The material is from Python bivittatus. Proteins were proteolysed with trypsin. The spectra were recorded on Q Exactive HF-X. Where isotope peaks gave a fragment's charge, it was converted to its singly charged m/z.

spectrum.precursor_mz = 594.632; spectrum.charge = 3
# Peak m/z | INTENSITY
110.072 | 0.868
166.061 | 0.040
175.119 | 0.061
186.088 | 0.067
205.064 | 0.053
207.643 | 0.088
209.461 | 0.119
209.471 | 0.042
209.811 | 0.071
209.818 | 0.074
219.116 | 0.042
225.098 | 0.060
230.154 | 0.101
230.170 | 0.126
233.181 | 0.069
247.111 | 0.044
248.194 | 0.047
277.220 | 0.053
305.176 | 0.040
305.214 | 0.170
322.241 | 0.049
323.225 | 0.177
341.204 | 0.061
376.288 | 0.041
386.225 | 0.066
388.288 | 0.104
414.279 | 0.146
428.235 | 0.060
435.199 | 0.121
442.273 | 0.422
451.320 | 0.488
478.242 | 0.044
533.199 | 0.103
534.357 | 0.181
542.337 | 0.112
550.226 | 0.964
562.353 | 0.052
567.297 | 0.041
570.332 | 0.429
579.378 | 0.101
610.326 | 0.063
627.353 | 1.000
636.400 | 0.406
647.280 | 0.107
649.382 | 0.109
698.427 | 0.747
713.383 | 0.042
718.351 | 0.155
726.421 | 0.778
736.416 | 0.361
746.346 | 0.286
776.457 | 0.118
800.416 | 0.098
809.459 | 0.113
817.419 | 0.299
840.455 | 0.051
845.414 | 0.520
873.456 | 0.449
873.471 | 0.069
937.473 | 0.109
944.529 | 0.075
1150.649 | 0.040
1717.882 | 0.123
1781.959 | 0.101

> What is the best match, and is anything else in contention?
RYDDPVVHSDM(+15.99)K(+304.21)
Chance of being right: 99%

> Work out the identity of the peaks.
{"y1": 451.320, "y3": 713.383, "y4": 800.416, "y5": 937.473, "b3": 435.199, "b4": 550.226, "b5": 647.280, "b6": 746.346, "b7": 845.414, "y2-CH4SO": 534.357, "y3-CH4SO": 649.382, "y4-CH4SO": 736.416, "y5-CH4SO": 873.471, "b4-NH3": 533.199, "a6": 718.351, "a7": 817.419, "immonium H": 110.072, "intact tag": 305.214}

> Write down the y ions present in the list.
y1, y3, y4 and y5.

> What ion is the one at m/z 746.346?
The ion b6 gives the peak at m/z 746.346; it corresponds to the first 6 residues (RYDDPV), charge 1+.

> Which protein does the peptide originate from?
Heat shock cognate 71 kDa protein-like (LOC103059585, A0A9F2WEE5), residues 77 to 88.

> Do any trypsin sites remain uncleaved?
Missed cleavage count: 1; located after R1.